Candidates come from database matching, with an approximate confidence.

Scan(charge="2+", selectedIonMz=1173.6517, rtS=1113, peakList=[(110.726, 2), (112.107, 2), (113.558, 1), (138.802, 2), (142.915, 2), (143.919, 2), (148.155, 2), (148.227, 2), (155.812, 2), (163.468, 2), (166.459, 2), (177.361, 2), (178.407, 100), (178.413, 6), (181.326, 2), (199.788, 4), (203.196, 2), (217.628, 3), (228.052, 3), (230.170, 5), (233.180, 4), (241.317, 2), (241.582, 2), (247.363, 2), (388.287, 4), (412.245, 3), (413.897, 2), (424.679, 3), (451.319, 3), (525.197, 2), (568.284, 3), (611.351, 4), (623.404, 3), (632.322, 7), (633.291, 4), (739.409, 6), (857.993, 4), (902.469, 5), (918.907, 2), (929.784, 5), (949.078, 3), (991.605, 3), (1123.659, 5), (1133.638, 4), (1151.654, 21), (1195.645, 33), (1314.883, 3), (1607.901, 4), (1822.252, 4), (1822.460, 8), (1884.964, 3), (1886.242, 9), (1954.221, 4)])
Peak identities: y8 (1195.645), b5 (1151.654), b3 (632.322), y4 (739.409), y5 (902.469), a5 (1123.659), y10++ (857.993), b9 (1607.901), y2 (611.351), b5-H2O (1133.638), y1 (451.319)
Assignment: (tmtpro)-PDDSK(tmtpro)PPVYGAC(cam)K(tmtpro), 0.99
Chemical formula: C86[13C]21H171N19[15N]6O30S
Monoisotopic mass: 2345.2871 Da
Explained intensity: 30%
Backbone bonds with an ion: 6 of 12
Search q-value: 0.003
Protein match: Fumarylacetoacetase (FAH, P16930)
Protein positions: 182-194
Protein's organism: Homo sapiens
Measured neutral mass: 2345.289 Da
Stretches of unproven order: P1-D3, S4-K5, P6-V8, G10-A11

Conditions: This one is from Homo sapiens. Recorded for this sample: strain: HCT116; material: cell lysate; extract: soluble fraction after 48-58 °C heat gradient; multiplexed treatments: water control, O-acetyl-ADP-ribose, ADP-ribose, nicotinamide, NAD, AMP (1 mM each). Digested with trypsin. The peptide ions were fragmented by HCD; the mass spectrometer was Orbitrap Fusion Lumos.